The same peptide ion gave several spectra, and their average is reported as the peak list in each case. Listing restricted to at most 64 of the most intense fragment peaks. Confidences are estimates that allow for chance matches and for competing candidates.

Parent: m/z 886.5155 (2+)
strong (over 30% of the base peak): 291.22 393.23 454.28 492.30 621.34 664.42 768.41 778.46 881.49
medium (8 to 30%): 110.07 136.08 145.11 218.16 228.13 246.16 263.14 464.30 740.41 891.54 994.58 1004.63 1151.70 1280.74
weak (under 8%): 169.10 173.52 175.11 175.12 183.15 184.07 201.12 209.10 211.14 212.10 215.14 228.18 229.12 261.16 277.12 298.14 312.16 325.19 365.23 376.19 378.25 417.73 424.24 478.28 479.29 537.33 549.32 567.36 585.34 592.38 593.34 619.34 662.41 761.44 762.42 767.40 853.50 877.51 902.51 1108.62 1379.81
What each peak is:
y1: 291.22
y2: 454.28
y3: 567.36
y4: 664.42
y5: 778.46
y6: 891.54
y7: 1004.63
y8: 1151.70
y9: 1280.74
y10: 1379.81
b1: 246.16
b2: 393.23
b3: 492.30
b4: 621.34
b5: 768.41
b6: 881.49
b7: 994.58
b8: 1108.62
y5-NH3: 761.44
a1: 218.16
a2: 365.23
a3: 464.30
a4: 593.34
a5: 740.41
a6: 853.50
p-H2O^2: 877.51
internal-PL-CO: 183.15
internal-VE-CO: 201.12
internal-PL: 211.14
internal-NP: 212.10
internal-LN: 228.13
internal-VE: 229.12
internal-FI: 261.16
internal-EF: 277.12
internal-LNP: 325.19
internal-FVE: 376.19
Imm-Y: 136.08
cleaved tag: 145.11
Best match: (+144.10)-TFVEFILNPLYK(+144.10)
Estimated confidence: confident
Close rivals: none
Elemental formula: C82[13C]6H134N16[15N]2O20; Calculated monoisotopic mass: 1771.0164 Da; Residues the ladder does not order: none

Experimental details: The biological source of the sample is Plasmodium falciparum. Frag. method: HCD.